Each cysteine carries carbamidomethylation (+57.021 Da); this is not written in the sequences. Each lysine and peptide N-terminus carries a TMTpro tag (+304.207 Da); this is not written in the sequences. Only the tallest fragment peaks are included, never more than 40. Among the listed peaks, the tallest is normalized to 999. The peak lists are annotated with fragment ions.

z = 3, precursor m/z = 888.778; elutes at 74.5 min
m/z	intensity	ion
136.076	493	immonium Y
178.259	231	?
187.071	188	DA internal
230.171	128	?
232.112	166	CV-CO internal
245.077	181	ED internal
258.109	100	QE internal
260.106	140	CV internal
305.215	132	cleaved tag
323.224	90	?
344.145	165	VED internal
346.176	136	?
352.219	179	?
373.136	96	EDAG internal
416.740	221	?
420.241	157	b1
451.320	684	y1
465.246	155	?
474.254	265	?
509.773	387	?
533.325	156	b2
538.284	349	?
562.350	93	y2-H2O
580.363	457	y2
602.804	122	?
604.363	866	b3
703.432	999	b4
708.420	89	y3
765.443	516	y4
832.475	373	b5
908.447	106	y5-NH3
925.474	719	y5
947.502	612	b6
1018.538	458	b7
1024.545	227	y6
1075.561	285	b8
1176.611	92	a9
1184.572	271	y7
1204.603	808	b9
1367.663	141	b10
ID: DLAVEDAGEYLCVCGQEK, 0.99
Modifications: only the fixed ones
Intensity explained: 81%
Bond coverage: 17 of 17
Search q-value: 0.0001
Source protein: Obscurin (Obscn, A2AAJ9)
Location: 4542-4559
Protein's organism: Mus musculus
Stretches of unproven order: none

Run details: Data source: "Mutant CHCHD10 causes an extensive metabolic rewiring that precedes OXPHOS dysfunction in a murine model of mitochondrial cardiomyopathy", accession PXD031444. Sampled organism(s): Mus musculus. Experimental condition: material: heart. For digestion, trypsin was used. Spectra were recorded on Orbitrap Fusion Lumos using HCD fragmentation.